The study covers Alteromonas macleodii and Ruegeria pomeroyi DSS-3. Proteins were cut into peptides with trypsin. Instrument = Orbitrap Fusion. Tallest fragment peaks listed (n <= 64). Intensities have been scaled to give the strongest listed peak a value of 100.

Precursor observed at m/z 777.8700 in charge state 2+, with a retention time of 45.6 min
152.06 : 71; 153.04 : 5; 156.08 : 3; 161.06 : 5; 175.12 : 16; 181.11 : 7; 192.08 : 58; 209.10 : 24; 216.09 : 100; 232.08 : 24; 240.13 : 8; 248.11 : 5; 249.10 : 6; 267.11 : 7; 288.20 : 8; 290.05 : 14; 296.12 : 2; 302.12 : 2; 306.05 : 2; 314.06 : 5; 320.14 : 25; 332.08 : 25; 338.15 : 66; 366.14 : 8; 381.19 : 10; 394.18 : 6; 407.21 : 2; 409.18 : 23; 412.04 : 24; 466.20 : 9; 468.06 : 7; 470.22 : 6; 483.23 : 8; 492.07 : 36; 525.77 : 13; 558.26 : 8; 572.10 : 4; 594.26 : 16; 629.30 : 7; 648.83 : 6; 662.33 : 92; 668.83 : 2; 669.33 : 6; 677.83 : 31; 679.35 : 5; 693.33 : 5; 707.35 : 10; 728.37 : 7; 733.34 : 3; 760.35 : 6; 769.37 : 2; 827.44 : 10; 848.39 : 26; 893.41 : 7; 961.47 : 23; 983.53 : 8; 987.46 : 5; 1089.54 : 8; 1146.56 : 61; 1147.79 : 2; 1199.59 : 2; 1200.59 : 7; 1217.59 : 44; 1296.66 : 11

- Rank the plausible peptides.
  AEHAGQLADGPTMTR 0.99

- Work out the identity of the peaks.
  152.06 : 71 none; 153.04 : 5 none; 156.08 : 3 none; 161.06 : 5 none; 175.12 : 16 y1; 181.11 : 7 HA-CO internal; 192.08 : 58 none; 209.10 : 24 HA internal; 216.09 : 100 none; 232.08 : 24 none; 240.13 : 8 none; 248.11 : 5 none; 249.10 : 6 EH-H2O internal; 267.11 : 7 EH internal; 288.20 : 8 none; 290.05 : 14 none; 296.12 : 2 none; 302.12 : 2 none; 306.05 : 2 none; 314.06 : 5 none; 320.14 : 25 b3-H2O; 332.08 : 25 none; 338.15 : 66 b3; 366.14 : 8 none; 381.19 : 10 none; 394.18 : 6 HAGQ internal; 407.21 : 2 y3; 409.18 : 23 b4; 412.04 : 24 none; 466.20 : 9 b5; 468.06 : 7 none; 470.22 : 6 none; 483.23 : 8 none; 492.07 : 36 none; 525.77 : 13 none; 558.26 : 8 none; 572.10 : 4 none; 594.26 : 16 b6; 629.30 : 7 none; 648.83 : 6 none; 662.33 : 92 y6; 668.83 : 2 y13-H2O++; 669.33 : 6 none; 677.83 : 31 y13++; 679.35 : 5 a7; 693.33 : 5 none; 707.35 : 10 b7; 728.37 : 7 none; 733.34 : 3 y14-H2O++; 760.35 : 6 none; 769.37 : 2 none; 827.44 : 10 none; 848.39 : 26 y8; 893.41 : 7 b9; 961.47 : 23 y9; 983.53 : 8 none; 987.46 : 5 none; 1089.54 : 8 y10; 1146.56 : 61 y11; 1147.79 : 2 none; 1199.59 : 2 y12-H2O; 1200.59 : 7 none; 1217.59 : 44 y12; 1296.66 : 11 none

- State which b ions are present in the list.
  b3, b4, b5, b6, b7 and b9.